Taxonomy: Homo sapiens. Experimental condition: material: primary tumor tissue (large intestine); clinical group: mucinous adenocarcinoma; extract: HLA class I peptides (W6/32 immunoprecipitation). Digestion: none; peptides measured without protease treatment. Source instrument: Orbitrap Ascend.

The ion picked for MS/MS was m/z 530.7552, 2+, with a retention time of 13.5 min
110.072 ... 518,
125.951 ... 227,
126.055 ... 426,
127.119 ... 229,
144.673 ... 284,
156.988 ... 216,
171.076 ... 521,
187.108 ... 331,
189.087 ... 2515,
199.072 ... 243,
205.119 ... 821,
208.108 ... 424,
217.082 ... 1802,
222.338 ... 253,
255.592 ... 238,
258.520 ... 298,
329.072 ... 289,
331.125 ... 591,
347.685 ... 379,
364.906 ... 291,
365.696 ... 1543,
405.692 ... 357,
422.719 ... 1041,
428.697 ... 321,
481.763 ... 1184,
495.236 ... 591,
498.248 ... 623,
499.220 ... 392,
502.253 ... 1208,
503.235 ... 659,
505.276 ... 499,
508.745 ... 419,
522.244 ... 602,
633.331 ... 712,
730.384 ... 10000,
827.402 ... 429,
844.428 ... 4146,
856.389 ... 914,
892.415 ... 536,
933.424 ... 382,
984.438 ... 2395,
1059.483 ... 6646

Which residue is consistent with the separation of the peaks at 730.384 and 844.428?
Difference 114.044, in line with asparagine (N) (residue mass 114.043).

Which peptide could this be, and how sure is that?
SENPQRGSSV, almost certain

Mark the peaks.
187.108,y2-H2O
189.087,a2
199.072,b2-H2O
205.119,y2
217.082,b2
331.125,b3
365.696,y7++
422.719,y8++
428.697,b8++
505.276,y5
522.244,prec-NH3++
633.331,y6
730.384,y7
827.402,y8-NH3
844.428,y8
856.389,b8

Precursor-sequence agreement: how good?
Calculated m/z 530.7545 implies an error of +1.3 ppm.